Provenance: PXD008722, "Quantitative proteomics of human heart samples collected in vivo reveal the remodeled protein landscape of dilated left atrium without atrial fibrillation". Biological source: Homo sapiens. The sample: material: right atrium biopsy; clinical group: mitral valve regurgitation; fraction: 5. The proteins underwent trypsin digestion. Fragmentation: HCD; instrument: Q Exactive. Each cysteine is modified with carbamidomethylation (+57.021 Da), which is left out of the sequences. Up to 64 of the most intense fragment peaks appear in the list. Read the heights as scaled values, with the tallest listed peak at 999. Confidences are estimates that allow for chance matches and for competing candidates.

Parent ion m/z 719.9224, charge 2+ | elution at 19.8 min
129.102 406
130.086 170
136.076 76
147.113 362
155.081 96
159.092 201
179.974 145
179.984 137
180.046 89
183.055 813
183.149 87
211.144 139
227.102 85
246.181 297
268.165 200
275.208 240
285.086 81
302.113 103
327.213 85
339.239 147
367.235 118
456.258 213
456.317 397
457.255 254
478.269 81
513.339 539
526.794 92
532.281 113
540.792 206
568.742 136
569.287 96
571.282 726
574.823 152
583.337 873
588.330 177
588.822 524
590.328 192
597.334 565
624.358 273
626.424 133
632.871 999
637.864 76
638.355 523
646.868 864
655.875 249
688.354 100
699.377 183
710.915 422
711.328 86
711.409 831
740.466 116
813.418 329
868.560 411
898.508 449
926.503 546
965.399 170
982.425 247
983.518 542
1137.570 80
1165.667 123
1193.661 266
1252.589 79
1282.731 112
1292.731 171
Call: RAVEDKNIGPLVK
Confidence: 0.99
Mods: none; Elemental formula: C63H111N19O19; Share of listed intensity explained: 70%; From protein: NADH-ubiquinone oxidoreductase 75 kDa subunit, mitochondrial (NDUFS1, P28331); Position in protein: 158-170; Organism: Homo sapiens; Measured neutral mass: 1437.830 Da; Order not shown by the fragments: A2-V3
Peak identities: 129.102 (y(1)-H2O), 130.086 (y(1)-NH3), 147.113 (y(1)), 155.081 (GP internal), 183.149 (PL-CO internal), 211.144 (PL internal), 246.181 (y(2)), 268.165 (IGP internal), 327.213 (b(3)), 367.235 (GPLV internal), 456.258 (b(4)), 456.317 (y(4)), 513.339 (y(5)), 532.281 (b(10)-NH3++), 540.792 (b(10)++), 571.282 (b(5)), 588.330 (b(11)-H2O++), 588.822 (b(11)-NH3++), 597.334 (b(11)++), 626.424 (y(6)), 632.871 (y(12)-H2O++), 637.864 (b(12)-H2O++), 638.355 (b(12)-NH3++), 646.868 (b(12)++), 699.377 (b(6)), 710.915 (parent-H2O++), 711.409 (parent-NH3++), 740.466 (y(7)), 813.418 (b(7)), 868.560 (y(8)), 898.508 (a(8)), 926.503 (b(8)), 983.518 (b(9)), 1165.667 (a(11)), 1193.661 (b(11)), 1282.731 (y(12)), 1292.731 (b(12))